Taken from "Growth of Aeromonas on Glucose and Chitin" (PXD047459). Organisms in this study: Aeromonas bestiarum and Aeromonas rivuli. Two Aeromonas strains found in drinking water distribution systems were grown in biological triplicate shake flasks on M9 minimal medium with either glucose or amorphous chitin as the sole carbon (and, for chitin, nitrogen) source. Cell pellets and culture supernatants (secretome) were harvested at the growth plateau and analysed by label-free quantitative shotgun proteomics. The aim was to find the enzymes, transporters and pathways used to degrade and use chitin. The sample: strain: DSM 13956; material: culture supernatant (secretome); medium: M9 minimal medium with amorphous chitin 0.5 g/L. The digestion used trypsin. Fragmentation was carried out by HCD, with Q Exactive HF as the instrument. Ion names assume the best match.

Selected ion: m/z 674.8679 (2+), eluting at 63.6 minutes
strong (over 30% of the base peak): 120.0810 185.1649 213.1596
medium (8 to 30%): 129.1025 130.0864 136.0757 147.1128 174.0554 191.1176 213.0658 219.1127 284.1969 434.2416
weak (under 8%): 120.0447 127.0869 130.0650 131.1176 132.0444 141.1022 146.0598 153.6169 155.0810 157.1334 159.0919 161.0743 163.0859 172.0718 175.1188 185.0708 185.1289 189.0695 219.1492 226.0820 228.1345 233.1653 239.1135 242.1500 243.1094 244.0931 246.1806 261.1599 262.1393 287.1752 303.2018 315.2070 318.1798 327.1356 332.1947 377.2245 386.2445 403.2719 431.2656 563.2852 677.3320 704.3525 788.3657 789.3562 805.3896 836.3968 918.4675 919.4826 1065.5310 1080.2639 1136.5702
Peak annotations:
- a2, 185.1649
- b2, 213.1596
- imm F, 120.0810
- y1-H2O, 129.1025
- y1, 147.1128
- b3, 284.1969
- int AF-CO, 191.1176
- y1-NH3, 130.0864
- int AF, 219.1127
- y4, 434.2416
- int FL-CO, 233.1653
- y3, 303.2018
- int IAF, 332.1947
- y10, 1136.5702
- y8, 918.4675
- y6, 677.3320
- int MG, 189.0695
- int LQ, 242.1500
- int MG-CO, 161.0743
- int IA, 185.1289
- y2, 246.1806
- int QN, 243.1094
- int NE-H2O, 226.0820
- y7, 805.3896
- y7-NH3, 788.3657
- b4, 431.2656
- int FL, 261.1599
- a4, 403.2719
- y9, 1065.5310
- y5, 563.2852
- int NE, 244.0931
- int IA-CO, 157.1334
ID: VIAFLQNEMGVK 0.99
Mods: none
Chemical formula: C61H101N15O17S
Monoisotopic mass: 1347.7221 Da
Error: -0.6 ppm
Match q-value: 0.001
Observed mass: 1347.721 Da
Stretches of unproven order: V1-I2